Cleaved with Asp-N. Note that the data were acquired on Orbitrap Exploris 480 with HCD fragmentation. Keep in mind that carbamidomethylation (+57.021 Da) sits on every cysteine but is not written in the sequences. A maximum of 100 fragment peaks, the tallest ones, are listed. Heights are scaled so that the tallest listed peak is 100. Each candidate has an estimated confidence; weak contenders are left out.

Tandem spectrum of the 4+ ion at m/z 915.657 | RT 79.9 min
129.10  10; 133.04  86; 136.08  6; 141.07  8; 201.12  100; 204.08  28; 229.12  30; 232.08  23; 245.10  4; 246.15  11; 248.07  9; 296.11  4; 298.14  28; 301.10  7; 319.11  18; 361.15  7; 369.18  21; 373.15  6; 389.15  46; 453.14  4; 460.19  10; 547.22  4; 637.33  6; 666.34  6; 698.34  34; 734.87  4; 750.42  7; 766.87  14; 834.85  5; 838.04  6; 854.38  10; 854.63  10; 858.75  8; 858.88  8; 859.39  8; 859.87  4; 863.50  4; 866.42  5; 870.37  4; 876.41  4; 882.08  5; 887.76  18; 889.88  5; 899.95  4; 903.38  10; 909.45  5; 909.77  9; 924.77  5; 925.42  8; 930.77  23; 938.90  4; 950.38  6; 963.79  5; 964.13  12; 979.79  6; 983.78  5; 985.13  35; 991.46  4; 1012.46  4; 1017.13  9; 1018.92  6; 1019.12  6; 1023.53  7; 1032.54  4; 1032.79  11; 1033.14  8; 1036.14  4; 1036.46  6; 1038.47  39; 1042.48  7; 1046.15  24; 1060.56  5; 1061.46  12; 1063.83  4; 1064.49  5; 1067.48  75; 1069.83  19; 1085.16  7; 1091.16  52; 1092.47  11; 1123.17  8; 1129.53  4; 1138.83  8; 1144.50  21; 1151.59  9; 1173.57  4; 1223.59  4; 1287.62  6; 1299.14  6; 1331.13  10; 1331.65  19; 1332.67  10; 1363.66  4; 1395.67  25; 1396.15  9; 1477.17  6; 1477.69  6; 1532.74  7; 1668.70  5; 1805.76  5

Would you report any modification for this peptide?
Yes, as follows: oxidation on M22.

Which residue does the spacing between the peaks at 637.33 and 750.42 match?
The difference is 113.09, which corresponds to leucine or isoleucine (L/I), residue mass 113.08.

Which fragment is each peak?
133.04	immonium C(cam)
136.08	immonium Y
201.12	a2
204.08	int CA-CO
229.12	b2
232.08	int CA
245.10	int PM[Oxidation]
248.07	int SC
301.10	int CAS-H2O
319.11	int CAS
361.15	a3
373.15	int PM[Oxidation]Q
389.15	b3
453.14	int CYE
460.19	b4
547.22	b5
637.33	y5
666.34	y11-CH4SO^2
698.34	y11^2
734.87	y12-CH4SO^2
750.42	y6
766.87	y12^2
858.75	y22^3
863.50	y7
887.76	y23^3
930.77	y24^3
985.13	y25^3
1023.53	y8
1038.47	y26^3
1067.48	y27^3
1091.16	y28^3
1144.50	y29^3
1151.59	y9
1223.59	y20^2
1287.62	y22^2
1299.14	y23-CH4SO^2
1331.13	y23^2
1395.67	y11
1532.74	y12

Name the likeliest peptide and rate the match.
{"DLCASCYESGATTTRHTTDHPM[Oxidation]QCILTRVDF": "secure, 99%"}

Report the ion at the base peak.
m/z 201.12 is due to a2, that is, the first 2 residues (DL), charge 1+, minus CO.